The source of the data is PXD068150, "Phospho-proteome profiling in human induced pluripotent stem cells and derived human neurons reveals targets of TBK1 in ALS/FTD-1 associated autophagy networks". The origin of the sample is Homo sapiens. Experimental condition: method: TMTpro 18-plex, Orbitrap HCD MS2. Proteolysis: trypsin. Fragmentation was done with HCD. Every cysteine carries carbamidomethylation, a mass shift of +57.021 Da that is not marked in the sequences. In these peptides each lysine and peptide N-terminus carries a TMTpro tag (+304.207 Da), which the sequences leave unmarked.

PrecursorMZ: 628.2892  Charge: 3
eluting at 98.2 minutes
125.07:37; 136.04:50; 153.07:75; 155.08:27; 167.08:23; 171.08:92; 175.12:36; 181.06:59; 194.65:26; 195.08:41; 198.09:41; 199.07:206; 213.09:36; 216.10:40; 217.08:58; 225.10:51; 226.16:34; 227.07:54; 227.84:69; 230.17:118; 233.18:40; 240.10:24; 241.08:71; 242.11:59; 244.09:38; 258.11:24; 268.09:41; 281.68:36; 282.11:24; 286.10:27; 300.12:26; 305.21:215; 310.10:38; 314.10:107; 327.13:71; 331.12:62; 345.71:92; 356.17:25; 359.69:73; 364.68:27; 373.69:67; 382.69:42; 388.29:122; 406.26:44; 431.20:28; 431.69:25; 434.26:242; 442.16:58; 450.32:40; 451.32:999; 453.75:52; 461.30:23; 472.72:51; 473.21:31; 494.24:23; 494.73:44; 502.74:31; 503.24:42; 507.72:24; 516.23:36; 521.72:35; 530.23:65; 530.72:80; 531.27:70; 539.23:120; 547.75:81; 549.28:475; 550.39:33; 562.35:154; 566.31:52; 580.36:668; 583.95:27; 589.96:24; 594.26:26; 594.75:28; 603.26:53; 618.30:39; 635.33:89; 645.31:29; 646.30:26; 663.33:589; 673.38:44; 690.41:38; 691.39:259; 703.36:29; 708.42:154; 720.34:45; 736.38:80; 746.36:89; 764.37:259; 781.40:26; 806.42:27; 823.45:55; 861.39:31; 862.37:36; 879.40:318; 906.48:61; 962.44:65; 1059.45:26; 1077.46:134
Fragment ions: 198.09 -> internal-NT-H2O, 199.07 -> internal-TD-H2O, 216.10 -> internal-NT, 217.08 -> internal-TD, 226.16 -> y1 2+, 240.10 -> internal-QE-H2O, 244.09 -> internal-DQ, 258.11 -> internal-QE, 281.68 -> y2-H2O 2+, 305.21 -> cleaved tag, 331.12 -> internal-DNT, 345.71 -> y3-H2O 2+, 406.26 -> a1, 434.26 -> b1, 451.32 -> y1, 453.75 -> y5-H3PO4 2+, 531.27 -> b2-H2O, 549.28 -> b2, 562.35 -> y2-H2O, 580.36 -> y2, 635.33 -> a3, 645.31 -> b3-H2O, 646.30 -> b3-NH3, 663.33 -> b3, 690.41 -> y3-H2O, 691.39 -> y3-NH3, 708.42 -> y3, 736.38 -> a4, 746.36 -> b4-H2O, 764.37 -> b4, 806.42 -> y4-NH3, 823.45 -> y4, 861.39 -> b5-H2O, 862.37 -> b5-NH3, 879.40 -> b5, 906.48 -> y5-H3PO4, 962.44 -> b6-H3PO4, 1077.46 -> b7-H3PO4
What it could be:
1) EDNTDT(+79.97)DQEK, confident
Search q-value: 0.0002
Source protein: Kinesin-like protein KIF21A (KIF21A, Q7Z4S6)
Species: Homo sapiens